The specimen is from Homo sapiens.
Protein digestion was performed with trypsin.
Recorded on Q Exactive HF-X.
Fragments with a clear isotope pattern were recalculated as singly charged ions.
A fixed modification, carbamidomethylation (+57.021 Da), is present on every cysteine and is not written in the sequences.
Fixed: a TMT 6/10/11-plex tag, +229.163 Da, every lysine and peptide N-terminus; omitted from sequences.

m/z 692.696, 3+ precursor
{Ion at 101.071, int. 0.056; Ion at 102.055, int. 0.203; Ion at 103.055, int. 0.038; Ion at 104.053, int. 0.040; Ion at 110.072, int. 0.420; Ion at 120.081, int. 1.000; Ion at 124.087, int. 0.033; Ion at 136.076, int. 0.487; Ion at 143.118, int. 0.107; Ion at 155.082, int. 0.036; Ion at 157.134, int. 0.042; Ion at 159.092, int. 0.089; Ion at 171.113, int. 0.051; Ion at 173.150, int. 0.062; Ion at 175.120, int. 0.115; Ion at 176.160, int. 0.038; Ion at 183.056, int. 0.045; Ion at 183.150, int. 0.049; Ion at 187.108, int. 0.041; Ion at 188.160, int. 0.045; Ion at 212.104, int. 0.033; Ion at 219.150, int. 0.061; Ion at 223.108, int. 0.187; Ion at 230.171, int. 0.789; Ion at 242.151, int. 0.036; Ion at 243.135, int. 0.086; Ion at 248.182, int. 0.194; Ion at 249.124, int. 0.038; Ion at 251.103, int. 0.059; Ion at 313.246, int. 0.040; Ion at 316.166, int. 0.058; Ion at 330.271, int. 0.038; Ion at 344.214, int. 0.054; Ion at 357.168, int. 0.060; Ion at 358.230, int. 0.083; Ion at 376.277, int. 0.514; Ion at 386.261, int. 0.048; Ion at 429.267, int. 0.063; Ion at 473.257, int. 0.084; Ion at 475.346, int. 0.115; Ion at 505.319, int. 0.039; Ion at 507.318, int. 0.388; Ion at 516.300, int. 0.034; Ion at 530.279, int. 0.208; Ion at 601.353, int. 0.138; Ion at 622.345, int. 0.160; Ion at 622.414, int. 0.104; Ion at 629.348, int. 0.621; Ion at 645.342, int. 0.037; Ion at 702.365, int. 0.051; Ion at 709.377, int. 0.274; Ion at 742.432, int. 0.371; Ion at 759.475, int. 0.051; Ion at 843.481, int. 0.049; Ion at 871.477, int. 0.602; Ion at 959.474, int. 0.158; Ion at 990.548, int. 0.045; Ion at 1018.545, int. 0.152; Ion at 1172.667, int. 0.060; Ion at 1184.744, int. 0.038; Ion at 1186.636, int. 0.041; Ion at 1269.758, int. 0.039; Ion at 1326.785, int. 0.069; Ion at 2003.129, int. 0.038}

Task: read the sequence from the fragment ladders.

The precursor, m/z 692.696 with charge state 3+, has neutral mass 2075.066 Da.

y series (read from the C-terminus; start 19.018, water plus a proton):
y1 376.277: +357.259 = K(+229.16)
y2 507.318: +131.041 = M
y3 622.345: +115.027 = D
y4 709.377: +87.032 = S
y6 959.474: +250.097 = tentatively S + Y, order unknown
The whole peptide (MH+) lies 1116.60 above the last y ion, matching a gap, not read here

b ions read from the N-terminal end; the starting point is a proton (1.007):
b1 344.214: +343.207 = N with the terminal +229.16
b2 473.257: +129.043 = E
b3 530.279: +57.022 = G
b4 629.348: +99.069 = V
b5 742.432: +113.084 = L/I
b6 871.477: +129.045 = E
b7 1018.545: +147.068 = F

Joining the ladders at b 1018.545 and y 959.474: 99.06 = V

Combined: NEGVLEFV[gap 250.097]SDMK. These steps give only the mass of each gap. Mass does not tell L from I, so L stands for either.

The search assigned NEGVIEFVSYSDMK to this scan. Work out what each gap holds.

250.097 Da is SY, whose residues add up to 250.095.
The peptide's calculated mass is 2075.065 Da.

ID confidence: 99%
Peak assignments:
- y1, 376.277
- y2, 507.318
- y3, 622.345
- y4, 709.377
- y6, 959.474
- b1, 344.214
- b2, 473.257
- b3, 530.279
- b4, 629.348
- b5, 742.432
- b6, 871.477
- b7, 1018.545
- b9-H2O, 1186.636
- a4, 601.353
- a6, 843.481
- a7, 990.548
- int(VS), 187.108
- int(SY-CO), 223.108
- int(IE), 243.135
- int(SY), 251.103
- immonium E, 102.055
- immonium M, 104.053
- immonium F, 120.081
- immonium Y, 136.076
- whole tag, 230.171